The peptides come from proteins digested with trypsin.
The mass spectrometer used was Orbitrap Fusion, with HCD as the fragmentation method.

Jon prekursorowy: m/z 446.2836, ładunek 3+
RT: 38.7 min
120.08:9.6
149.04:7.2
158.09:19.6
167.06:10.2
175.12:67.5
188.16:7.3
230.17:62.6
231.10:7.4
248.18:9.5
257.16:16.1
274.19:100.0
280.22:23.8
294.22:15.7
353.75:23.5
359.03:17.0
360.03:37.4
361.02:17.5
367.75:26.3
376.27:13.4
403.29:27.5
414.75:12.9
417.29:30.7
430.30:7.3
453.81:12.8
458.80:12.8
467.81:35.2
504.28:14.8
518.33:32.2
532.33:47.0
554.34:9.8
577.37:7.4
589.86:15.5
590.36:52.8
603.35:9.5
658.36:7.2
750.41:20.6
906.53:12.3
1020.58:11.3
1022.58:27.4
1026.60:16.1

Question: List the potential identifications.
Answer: [TMT6plex]-K[TMT6plex]FVTEVR
Match probability: 0.99
Other contenders: none found

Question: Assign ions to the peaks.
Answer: y1+ 175.12, y2+ 274.19, y4+ 504.28, y5+ 603.35, y6+ 750.41, b1++ 294.22, b2++ 367.75, b3++ 417.29, b4++ 467.81, b5++ 532.33, y1-NH3+ 158.09, y2-NH3+ 257.16, b4-H2O++ 458.80, int TE 231.10, immonium F 120.08, tag ion 230.17